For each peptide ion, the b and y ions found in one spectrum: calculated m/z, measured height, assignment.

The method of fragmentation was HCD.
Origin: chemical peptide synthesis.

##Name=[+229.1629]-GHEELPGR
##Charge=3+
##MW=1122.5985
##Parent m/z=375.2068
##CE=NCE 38
165.10: 140 <y3++> | 175.12: 600 <y1>
212.63: 340 <b2++> | 232.14: 170 <y2>
277.15: 440 <b3++> | 287.19: 320 <b1>
329.19: 1000 <y3> | 341.67: 280 <b4++>
424.25: 890 <b2> | 442.28: 280 <y4>
553.29: 300 <b3> | 571.32: 130 <y5>
682.34: 190 <b4> | 700.36: 60 <y6>

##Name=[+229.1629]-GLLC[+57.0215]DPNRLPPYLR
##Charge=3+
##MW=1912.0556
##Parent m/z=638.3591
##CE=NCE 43
175.12: 970 <y1> | 274.66: 20 <y4++>
287.19: 320 <b1> | 288.20: 90 <y2>
323.19: 100 <y5++> | 400.28: 580 <b2>
451.27: 30 <y3> | 457.78: 50 <y7++>
513.36: 340 <b3> | 514.80: 40 <y8++>
548.32: 190 <y4> | 563.33: 1000 <y9++>
578.31: 270 <b8++> | 634.85: 110 <b9++>
645.37: 700 <y5> | 673.39: 120 <b4>
683.38: 20 <b10++> | 731.91: 10 <b11++>
758.46: 170 <y6> | 788.42: 580 <b5>
813.44: 10 <b12++> | 813.94: 20 <y13++>
999.51: 20 <b7>

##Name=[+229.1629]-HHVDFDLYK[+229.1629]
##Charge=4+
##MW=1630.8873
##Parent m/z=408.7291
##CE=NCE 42
252.65: 430 <b2++> | 302.18: 100 <b3++>
359.70: 810 <b4++> | 367.23: 810 <b1>
376.28: 1000 <y1> | 433.23: 30 <b5++>
490.74: 120 <b6++> | 504.29: 440 <b2>
539.34: 210 <y2> | 603.36: 30 <b3>
718.38: 40 <b4> | 980.48: 20 <b6>

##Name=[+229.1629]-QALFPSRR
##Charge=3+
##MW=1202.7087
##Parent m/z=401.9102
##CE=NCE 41
120.08: 740 <imm(F)> | 175.12: 570 <y1>
258.16: 100 <y4++> | 331.69: 30 <y5++>
358.23: 890 <b1> | 418.25: 30 <y3>
423.75: 10 <y7++> | 429.27: 1000 <b2>
515.30: 100 <y4> | 542.35: 230 <b3>
662.37: 20 <y5> | 689.42: 30 <b4>
786.47: 10 <b5>

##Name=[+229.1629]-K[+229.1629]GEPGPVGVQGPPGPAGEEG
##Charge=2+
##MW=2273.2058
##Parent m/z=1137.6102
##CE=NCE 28
559.24: 230 <y6> | 587.43: 120 <b1>
616.26: 50 <y7> | 644.45: 40 <b2>
704.42: 80 <b10++> | 713.31: 290 <y8>
732.93: 320 <b11++> | 773.49: 580 <b3>
781.46: 130 <b12++> | 810.36: 1000 <y9>
829.99: 20 <b13++> | 858.50: 270 <b14++>
867.38: 670 <y10> | 870.54: 20 <b4>
907.02: 10 <b15++> | 927.57: 90 <b5>
942.54: 320 <b16++> | 971.05: 100 <b17++>
995.44: 140 <y11> | 1035.57: 250 <b18++>
1094.51: 10 <y12> | 1100.09: 290 <b19++>
1123.69: 230 <b7> | 1151.53: 100 <y13>
1180.71: 70 <b8> | 1279.78: 260 <b9>
1347.65: 20 <y15> | 1407.84: 310 <b10>
1464.86: 280 <b11> | 1501.73: 90 <y17>
1561.91: 30 <b12> | 1715.98: 30 <b14>

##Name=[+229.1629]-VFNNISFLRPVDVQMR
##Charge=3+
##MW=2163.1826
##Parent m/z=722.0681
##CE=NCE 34
175.12: 400 <y1> | 329.24: 200 <b1>
533.29: 1000 <y4> | 660.88: 200 <b9++>
704.39: 400 <b4> | 816.46: 600 <b12++>
817.48: 800 <b5> | 844.43: 400 <y7>

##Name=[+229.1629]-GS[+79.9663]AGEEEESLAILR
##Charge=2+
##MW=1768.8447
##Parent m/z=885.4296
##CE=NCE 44
175.12: 1000 <y1> | 287.19: 270 <b1>
288.20: 150 <y2> | 401.29: 60 <y3>
472.32: 100 <y4> | 585.41: 70 <y5>
672.44: 250 <y6> | 711.29: 40 <b5>
801.48: 120 <y7> | 840.33: 70 <b6>
930.53: 90 <y8> | 1245.63: 70 <y11>
1316.67: 60 <y12>

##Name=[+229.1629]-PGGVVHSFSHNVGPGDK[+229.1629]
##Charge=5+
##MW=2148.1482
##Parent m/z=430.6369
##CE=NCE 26
188.64: 10 <y1++> | 246.15: 40 <y2++>
323.19: 280 <y4++> | 351.70: 80 <y5++>
376.28: 700 <y1> | 412.22: 260 <b10+++>
450.24: 1000 <b11+++> | 483.26: 110 <b12+++>
491.30: 320 <y2> | 502.27: 550 <b13+++>
505.78: 50 <b8++> | 526.79: 10 <y8++>
534.62: 10 <b14+++> | 548.32: 620 <y3>
553.62: 30 <b15+++> | 570.30: 10 <y9++>
617.83: 180 <b10++> | 645.38: 150 <y4>
674.85: 130 <b11++> | 702.40: 50 <y5>
724.39: 20 <b12++> | 752.90: 50 <b13++>

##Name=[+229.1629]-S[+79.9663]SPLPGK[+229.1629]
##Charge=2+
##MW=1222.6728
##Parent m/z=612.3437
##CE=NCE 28
376.28: 150 <y1> | 397.17: 650 <b1>
433.30: 40 <y2> | 484.20: 260 <b2>
530.35: 1000 <y3> | 581.25: 30 <b3>
643.43: 80 <y4> | 694.34: 250 <b4>
740.49: 540 <y5> | 827.52: 380 <y6>

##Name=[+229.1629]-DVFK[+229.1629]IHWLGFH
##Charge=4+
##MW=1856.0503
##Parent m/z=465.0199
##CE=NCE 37
156.08: 590 <y1> | 303.15: 80 <y2>
345.20: 80 <b1> | 360.17: 160 <y3>
398.70: 40 <y6++> | 400.25: 50 <b6+++>
444.27: 160 <b2> | 455.24: 20 <y7++>
462.28: 40 <b7+++> | 473.25: 170 <y4>
474.80: 1000 <b4++> | 518.98: 40 <b9+++>
531.34: 670 <b5++> | 568.00: 10 <b10+++>
591.33: 40 <b3> | 599.87: 340 <b6++>
659.33: 80 <y5> | 692.91: 10 <b7++>
777.96: 10 <b9++> | 796.39: 10 <y6>
948.59: 10 <b4>

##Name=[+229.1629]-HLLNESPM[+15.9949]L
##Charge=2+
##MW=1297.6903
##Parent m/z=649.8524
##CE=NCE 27
279.14: 70 <y2> | 354.22: 20 <b4++>
367.23: 40 <b1> | 376.19: 1000 <y3>
418.75: 40 <b5++> | 462.26: 130 <b6++>
463.22: 110 <y4> | 480.31: 50 <b2>
510.79: 120 <b7++> | 584.31: 350 <b8++>
593.40: 100 <b3> | 706.31: 10 <y6>
707.44: 80 <b4> | 836.48: 190 <b5>
923.51: 740 <b6>